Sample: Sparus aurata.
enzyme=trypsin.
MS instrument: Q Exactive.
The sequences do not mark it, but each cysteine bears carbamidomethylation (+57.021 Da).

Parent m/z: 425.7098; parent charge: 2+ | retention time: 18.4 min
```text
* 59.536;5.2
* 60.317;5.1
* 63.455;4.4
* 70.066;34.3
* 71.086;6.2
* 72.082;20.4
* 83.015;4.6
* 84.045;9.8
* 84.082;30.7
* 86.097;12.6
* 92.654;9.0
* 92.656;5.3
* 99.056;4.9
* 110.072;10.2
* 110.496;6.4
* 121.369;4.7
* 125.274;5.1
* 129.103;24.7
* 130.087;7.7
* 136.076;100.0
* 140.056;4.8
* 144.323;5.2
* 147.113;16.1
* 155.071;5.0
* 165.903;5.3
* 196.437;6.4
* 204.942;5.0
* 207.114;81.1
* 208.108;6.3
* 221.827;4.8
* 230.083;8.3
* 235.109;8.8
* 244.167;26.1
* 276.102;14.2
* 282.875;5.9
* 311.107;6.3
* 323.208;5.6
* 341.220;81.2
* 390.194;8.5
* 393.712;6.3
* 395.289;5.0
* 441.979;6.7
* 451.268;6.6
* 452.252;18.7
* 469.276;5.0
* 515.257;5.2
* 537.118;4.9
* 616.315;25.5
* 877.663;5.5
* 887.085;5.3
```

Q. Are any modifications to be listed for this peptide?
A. Yes, the peptide carries oxidation on M3.

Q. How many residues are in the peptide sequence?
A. 7 amino acid residues.

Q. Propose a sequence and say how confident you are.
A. AYM[+15.9949]QPPK
Reliability: 99%
Close rivals: none in contention

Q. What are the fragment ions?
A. {"immonium P": 70.066, "immonium Q-NH3": 84.045, "immonium K-NH3": 84.082, "y_1-H2O+": 129.103, "y_1-NH3+": 130.087, "immonium Y": 136.076, "y_1+": 147.113, "a_2+": 207.114, "b_2+": 235.109, "y_2+": 244.167, "int M[+15.9949]Q": 276.102, "int YM[+15.9949]": 311.107, "y_3-H2O+": 323.208, "y_3+": 341.220, "y_6++": 390.194, "precursor-CH4SO++": 393.712, "y_4-H2O+": 451.268, "y_4-NH3+": 452.252, "y_4+": 469.276, "y_5+": 616.315}

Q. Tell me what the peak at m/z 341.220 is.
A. The peak at m/z 341.220 comes from y_3+, that is, the last 3 residues (PPK), charge 1+.

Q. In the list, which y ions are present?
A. y1, y2, y3, y4, y5 and y6.